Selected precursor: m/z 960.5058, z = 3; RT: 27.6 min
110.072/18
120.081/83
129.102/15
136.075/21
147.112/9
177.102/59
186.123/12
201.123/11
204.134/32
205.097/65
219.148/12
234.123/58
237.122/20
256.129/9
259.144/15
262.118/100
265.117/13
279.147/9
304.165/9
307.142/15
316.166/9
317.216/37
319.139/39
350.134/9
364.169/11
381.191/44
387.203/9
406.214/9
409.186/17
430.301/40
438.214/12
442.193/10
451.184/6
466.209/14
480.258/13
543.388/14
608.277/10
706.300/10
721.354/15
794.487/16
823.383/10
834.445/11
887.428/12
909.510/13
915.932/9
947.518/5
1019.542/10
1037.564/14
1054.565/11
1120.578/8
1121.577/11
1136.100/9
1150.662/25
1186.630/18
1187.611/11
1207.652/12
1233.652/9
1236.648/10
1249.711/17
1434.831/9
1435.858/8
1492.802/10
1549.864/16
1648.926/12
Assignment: GFGFVTYADSSVVDK[Carbamidomethyl]VIQDNHIIIGK
Match probability: 60%
Could also be: GFGFVTYADSSVVD[Carbamidomethyl]KVIQDNHIIIGK, probability 30%
Precursor neutral mass: 2878.496 Da
Ion assignments (best match):
147.112	y1
204.134	y2
317.216	y3
430.301	y4
543.388	y5
794.487	y7
909.510	y8
1037.564	y9
1150.662	y10
1249.711	y11
1434.831	y12
1549.864	y13
1648.926	y14
1054.565	y19++
1136.100	y20++
1186.630	y21++
205.097	b2
262.118	b3
409.186	b4
129.102	y1-H2O
186.123	y2-H2O
177.102	a2
234.123	a3
381.191	a4
201.123	VT internal
237.122	TY-CO internal
265.117	TY internal
304.165	GFV internal
350.134	YAD internal
451.184	TYAD internal
110.072	Imm-H
120.081	Imm-F
136.075	Imm-Y

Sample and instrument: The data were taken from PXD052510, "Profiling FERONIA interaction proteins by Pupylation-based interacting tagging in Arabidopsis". The biological source of the sample is Arabidopsis thaliana. Anti-FLAG immunoprecipitation of pupylated proteins, SDS-PAGE, in-gel trypsin digestion, C18 tip cleanup; Easy-nLC 1200 C18 42-min gradient, Orbitrap Fusion Lumos DDA, label-free quantification in Proteome Discoverer 2.2. Recorded for this sample: strain: Col-0; extract: anti-FLAG immunoprecipitation of pupylated proteins. The proteins underwent trypsin digestion. Instrument: Orbitrap Fusion Lumos, HCD.